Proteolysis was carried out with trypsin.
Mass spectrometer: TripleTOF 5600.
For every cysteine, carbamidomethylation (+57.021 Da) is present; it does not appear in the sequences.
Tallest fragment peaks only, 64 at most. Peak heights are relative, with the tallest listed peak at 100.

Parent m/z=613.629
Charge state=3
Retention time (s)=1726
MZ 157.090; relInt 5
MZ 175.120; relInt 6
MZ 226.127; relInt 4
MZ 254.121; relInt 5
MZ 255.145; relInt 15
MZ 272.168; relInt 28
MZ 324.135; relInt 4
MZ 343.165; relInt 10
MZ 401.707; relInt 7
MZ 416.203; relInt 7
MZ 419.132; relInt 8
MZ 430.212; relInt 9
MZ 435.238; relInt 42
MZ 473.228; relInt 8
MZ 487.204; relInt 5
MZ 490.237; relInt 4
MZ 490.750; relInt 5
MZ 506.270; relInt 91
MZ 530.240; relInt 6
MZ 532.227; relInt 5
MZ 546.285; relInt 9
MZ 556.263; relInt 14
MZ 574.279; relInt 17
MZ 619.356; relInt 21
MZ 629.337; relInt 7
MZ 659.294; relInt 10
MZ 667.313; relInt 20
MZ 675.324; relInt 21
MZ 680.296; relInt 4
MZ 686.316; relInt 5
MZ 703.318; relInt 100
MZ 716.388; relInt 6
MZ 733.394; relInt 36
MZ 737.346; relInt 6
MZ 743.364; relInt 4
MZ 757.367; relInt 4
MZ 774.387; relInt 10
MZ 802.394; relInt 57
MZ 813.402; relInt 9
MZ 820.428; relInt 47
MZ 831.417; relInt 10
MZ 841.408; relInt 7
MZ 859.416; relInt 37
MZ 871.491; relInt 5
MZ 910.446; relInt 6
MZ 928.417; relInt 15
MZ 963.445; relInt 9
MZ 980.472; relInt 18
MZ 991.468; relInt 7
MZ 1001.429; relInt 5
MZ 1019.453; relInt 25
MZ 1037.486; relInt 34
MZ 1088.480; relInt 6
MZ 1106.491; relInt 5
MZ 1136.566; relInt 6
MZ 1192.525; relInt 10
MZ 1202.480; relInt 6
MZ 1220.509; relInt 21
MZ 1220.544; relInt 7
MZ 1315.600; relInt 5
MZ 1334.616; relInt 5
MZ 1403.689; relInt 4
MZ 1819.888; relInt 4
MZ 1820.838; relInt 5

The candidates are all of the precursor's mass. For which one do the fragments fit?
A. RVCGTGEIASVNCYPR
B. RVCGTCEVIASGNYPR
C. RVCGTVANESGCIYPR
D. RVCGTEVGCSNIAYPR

Candidate D, RVCGTEVGCSNIAYPR. How many b and y ions match? 6 for A, 6 for B, 6 for C and 21 for D.

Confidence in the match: confident, 99%
What each peak is: 175.120 (y1), 255.145 (y2-NH3), 272.168 (y2), 401.707 (y7-H2O^2+), 416.203 (b3), 430.212 (b8^2+), 435.238 (y3), 473.228 (b4), 506.270 (y4), 546.285 (a5), 556.263 (b5-H2O), 574.279 (b5), 619.356 (y5), 667.313 (b12^2+), 675.324 (y12-NH3^2+), 703.318 (b6), 733.394 (y6), 802.394 (b7), 820.428 (y7), 831.417 (a8), 841.408 (b8-H2O), 859.416 (b8), 963.445 (y8-NH3), 980.472 (y8), 1001.429 (b9-H2O), 1019.453 (b9), 1037.486 (y9), 1088.480 (b10-H2O), 1106.491 (b10), 1136.566 (y10), 1192.525 (a11), 1202.480 (b11-H2O), 1220.509 (b11), 1315.600 (b12-H2O)